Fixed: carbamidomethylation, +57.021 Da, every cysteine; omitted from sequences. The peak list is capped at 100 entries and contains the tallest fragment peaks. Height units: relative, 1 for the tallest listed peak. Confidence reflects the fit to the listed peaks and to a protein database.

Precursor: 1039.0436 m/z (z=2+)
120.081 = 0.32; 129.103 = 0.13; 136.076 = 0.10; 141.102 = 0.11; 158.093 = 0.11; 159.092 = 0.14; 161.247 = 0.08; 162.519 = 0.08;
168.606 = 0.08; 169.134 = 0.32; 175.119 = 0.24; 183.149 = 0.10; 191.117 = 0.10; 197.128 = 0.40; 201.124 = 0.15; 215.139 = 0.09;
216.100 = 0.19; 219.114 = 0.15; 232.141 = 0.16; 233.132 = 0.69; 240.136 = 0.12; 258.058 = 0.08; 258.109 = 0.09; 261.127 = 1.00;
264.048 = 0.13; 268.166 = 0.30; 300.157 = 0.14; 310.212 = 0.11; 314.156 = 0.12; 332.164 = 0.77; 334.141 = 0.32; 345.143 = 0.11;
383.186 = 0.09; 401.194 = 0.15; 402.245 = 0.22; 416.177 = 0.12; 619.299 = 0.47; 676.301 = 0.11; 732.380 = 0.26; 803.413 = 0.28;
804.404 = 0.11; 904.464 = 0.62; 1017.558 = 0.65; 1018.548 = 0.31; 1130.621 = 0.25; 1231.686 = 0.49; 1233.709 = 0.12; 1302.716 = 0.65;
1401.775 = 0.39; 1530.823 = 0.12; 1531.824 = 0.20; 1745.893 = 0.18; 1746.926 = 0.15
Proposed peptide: M[Oxidation]LASQEVATLITALGCGIGR, confident, 99%
Chemical formula: C87H153N25O29S2
Precursor error: +0.9 ppm
Intensity explained: 71%
Bonds covered: 15 of 19
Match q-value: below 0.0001
Taxon: Proteus mirabilis
Observed mass: 2076.073 Da
Residues the ladder does not order: M1-L2, S4-Q5, G15-C16, G17-I18
Peak labels: b2 at 261.127, b3 at 332.164, a2 at 233.132, y10 at 1017.558, y13 at 1302.716, y9 at 904.464, y12 at 1231.686, y6 at 619.299, b2-CH4SO at 197.128, y14 at 1401.775, b3-CH4SO at 268.166, y8 at 803.413, y7 at 732.380, y11 at 1130.621, y1 at 175.119, y4 at 402.245, y15 isotope at 1531.824, y17 at 1745.893, y2 at 232.141, int EVA at 300.157, int ASQE at 416.177, b3-H2O at 314.156, y15 at 1530.823, int SQE at 345.143, y1-NH3 at 158.093, b6 at 676.301, int QE at 258.109, int TL at 215.139

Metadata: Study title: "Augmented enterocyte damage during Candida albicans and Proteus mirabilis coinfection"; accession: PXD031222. Species in the dataset: Candida albicans and Proteus mirabilis HI4320. Recorded for this sample: strain: HI4320; medium: KBM cell culture medium; treatment: none (unconditioned medium); time: 5 h. enzyme=trypsin. What were the spectra measured on? Q Exactive HF.